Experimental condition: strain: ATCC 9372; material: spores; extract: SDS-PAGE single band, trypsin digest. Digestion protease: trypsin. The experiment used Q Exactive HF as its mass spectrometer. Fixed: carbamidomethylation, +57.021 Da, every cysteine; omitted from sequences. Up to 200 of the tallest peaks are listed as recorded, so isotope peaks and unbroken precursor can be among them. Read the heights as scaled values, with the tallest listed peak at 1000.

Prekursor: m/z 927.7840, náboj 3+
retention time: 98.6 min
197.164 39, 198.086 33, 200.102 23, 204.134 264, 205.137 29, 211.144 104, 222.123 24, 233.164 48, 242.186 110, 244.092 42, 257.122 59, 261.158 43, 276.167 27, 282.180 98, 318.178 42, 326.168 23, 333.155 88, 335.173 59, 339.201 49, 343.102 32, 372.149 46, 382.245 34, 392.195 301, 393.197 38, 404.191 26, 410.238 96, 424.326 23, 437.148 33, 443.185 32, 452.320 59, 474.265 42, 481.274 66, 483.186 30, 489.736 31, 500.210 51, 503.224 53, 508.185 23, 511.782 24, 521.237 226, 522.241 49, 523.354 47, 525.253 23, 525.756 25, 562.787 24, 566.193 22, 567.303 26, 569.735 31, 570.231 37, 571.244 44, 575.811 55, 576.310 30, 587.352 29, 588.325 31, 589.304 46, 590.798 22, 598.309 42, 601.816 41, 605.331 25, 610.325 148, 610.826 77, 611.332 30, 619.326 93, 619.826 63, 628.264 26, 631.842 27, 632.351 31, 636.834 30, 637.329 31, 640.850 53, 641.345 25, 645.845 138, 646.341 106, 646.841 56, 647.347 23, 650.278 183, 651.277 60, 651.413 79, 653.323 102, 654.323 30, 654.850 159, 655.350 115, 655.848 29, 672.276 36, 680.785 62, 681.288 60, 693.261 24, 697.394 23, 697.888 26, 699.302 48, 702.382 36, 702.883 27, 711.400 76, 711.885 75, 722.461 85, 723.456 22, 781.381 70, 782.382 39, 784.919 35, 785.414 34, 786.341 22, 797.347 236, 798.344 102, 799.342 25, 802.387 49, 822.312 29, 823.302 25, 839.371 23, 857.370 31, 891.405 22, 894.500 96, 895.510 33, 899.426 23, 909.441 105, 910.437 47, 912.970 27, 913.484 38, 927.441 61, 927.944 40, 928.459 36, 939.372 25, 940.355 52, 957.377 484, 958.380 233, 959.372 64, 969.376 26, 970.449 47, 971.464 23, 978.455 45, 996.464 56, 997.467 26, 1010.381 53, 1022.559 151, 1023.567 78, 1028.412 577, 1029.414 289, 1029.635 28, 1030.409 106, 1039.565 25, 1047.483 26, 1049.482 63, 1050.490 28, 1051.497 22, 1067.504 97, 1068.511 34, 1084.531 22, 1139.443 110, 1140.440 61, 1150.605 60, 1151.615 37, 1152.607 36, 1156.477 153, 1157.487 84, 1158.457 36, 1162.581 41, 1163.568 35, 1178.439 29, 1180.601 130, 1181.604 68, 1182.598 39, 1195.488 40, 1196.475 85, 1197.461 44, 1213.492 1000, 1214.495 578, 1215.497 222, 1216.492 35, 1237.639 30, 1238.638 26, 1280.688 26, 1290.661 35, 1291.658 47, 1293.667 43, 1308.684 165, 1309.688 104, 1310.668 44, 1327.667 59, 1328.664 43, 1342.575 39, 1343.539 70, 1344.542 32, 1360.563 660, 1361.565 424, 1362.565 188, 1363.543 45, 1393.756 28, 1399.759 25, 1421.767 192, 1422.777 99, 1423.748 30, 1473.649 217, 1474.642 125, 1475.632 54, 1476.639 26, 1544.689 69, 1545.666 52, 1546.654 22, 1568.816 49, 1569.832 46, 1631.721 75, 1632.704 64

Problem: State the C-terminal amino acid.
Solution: Lysine, written K.

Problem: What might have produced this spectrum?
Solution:
1. KIPIAGAAGDQQSALFGQACFEEGMGK [high]

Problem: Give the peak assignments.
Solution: 1213.492 = y11; 1360.563 = y12; 1214.495 = y11 M+1; 1028.412 = y9; 957.377 = y8; 1361.565 = y12 M+1; 392.195 = y4; 1029.414 = y9 M+1; 204.134 = y2; 797.347 = y7; 958.380 = y8 M+1; 521.237 = y5; 1215.497 = y11 M+2; 1473.649 = y13; 1421.767 = b15; 1362.565 = y12 M+2; 650.278 = y6; 1308.684 = b14; 654.850 = b14++; 1156.477 = y10; 1022.559 = b11; 610.325 = b13-H2O++; 645.845 = b14-H2O++; 1474.642 = y13 M+1; 655.350 = b14++ M+1; 1139.443 = y10-NH3; 242.186 = b2; 646.341 = b14-H2O++ M+1; 1030.409 = y9 M+2; 211.144 = int(IP); 1309.688 = b14 M+1; 798.344 = y7 M+1; 1422.777 = b15 M+1; 282.180 = b6-NH3++; 410.238 = int(PIAGA); 894.500 = b10; 619.326 = b13++; 333.155 = int(FGQ); 1196.475 = y11-NH3; 722.461 = b8; 1157.487 = y10 M+1; 651.413 = b7; 1023.567 = b11 M+1; 610.826 = b13-H2O++ M+1; 1631.721 = y15; 1343.539 = y12-NH3; 1544.689 = y14; 481.274 = int(PIAGAA); 619.826 = b13++ M+1; 680.785 = y12++; 1140.440 = y10-NH3 M+1; 1150.605 = b12; 681.288 = y12++ M+1; 651.277 = y6 M+1; 335.173 = y3; 257.122 = int(QQ); 452.320 = b4; 646.841 = b14-H2O++ M+2; 575.811 = b12++; 503.224 = y5-H2O; 940.355 = y8-NH3; 522.241 = y5 M+1; 339.201 = int(PIAG); 233.164 = int(LF-CO); 523.354 = b5; 1291.658 = b14-NH3; 372.149 = int(DQQ); 261.158 = int(LF); 244.092 = int(DQ); 318.178 = int(LFG); 1195.488 = y11-H2O; 393.197 = y4 M+1; 570.231 = y10-NH3++; 1151.615 = b12 M+1; 672.276 = y12-NH3++; 702.382 = b15-H2O++; 784.919 = b16++; 1216.492 = y11 M+3; 1290.661 = b14-H2O; 785.414 = b16++ M+1; 895.510 = b10 M+1; 437.148 = int(CFE); 1344.542 = y12-NH3 M+1; 569.735 = y10-H2O++; 611.332 = b13-H2O++ M+2; 1237.639 = b13; 576.310 = b12++ M+1; 655.848 = b14++ M+2; 205.137 = y2 M+1; 702.883 = b15-H2O++ M+1; 912.970 = b19++; 1238.638 = b13 M+1; 567.303 = b12-NH3++; 404.191 = int(FGQA); 1280.688 = a14; 939.372 = y8-H2O; 799.342 = y7 M+2; 511.782 = b11++; 508.185 = int(ACFE); 647.347 = b14-H2O++ M+3; 424.326 = a4; 200.102 = int(QA); 566.193 = int(CFEE)

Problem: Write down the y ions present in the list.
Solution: y2, y3, y4, y5, y6, y7, y8, y9, y10, y11, y12, y13, y14 and y15.

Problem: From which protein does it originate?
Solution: Glycerol kinase (glpK, A0ABM5LU50), residues 235 to 261.